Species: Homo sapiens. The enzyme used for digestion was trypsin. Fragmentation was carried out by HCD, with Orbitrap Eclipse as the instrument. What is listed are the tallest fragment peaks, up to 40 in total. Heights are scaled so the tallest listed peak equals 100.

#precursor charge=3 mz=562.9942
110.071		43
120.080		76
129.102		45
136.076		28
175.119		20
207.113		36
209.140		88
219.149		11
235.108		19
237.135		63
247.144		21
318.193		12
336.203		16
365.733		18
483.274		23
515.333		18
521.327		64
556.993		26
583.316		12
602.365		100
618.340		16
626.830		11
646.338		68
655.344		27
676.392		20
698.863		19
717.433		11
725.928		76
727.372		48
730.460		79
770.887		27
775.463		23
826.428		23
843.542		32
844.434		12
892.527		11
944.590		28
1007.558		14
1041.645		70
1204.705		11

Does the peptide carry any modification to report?
No, nothing to report.

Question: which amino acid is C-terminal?
Arginine, symbol R.

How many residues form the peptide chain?
It has 14 residues.

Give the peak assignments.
[(175.12, "y1"), (515.33, "y4"), (602.37, "y5"), (730.46, "y6"), (365.73, "y6²⁺"), (843.54, "y7"), (944.59, "y8"), (1041.65, "y9"), (521.33, "y9²⁺"), (1204.71, "y10"), (676.39, "y11²⁺"), (725.93, "y12²⁺"), (775.46, "y13²⁺"), (237.14, "b2"), (336.20, "b3"), (483.27, "b4"), (646.34, "b5"), (844.43, "b7"), (318.19, "b3-H2O"), (826.43, "b7-H2O"), (209.14, "a2"), (618.34, "a5"), (556.99, "parent-H2O³⁺"), (219.15, "internal VF-CO"), (247.14, "internal VF"), (110.07, "immonium H"), (120.08, "immonium F"), (136.08, "immonium Y")]

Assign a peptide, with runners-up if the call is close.
  HVVFYPTLKSLQVR [very high, 99%]

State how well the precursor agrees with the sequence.
The theoretical value, m/z 562.9945, yields a relative error of -0.6 ppm.

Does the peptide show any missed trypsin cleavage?
Yes: after K9 (1 in all).